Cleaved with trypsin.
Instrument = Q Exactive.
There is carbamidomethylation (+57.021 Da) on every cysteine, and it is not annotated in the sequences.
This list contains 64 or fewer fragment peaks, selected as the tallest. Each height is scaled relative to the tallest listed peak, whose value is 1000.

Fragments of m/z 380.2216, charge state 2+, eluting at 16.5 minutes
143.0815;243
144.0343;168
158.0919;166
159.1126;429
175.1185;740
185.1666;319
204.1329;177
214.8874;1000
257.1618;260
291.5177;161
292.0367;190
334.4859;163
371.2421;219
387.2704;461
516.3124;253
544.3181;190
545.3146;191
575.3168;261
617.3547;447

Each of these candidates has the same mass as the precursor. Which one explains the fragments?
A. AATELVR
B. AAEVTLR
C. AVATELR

A; AATELVR.

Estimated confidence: 99%
Peak identities:
ion	m/z
b2	143.0815
y1-NH3	158.0919
y1	175.1185
y2-NH3	257.1618
y3	387.2704
y4	516.3124
y5	617.3547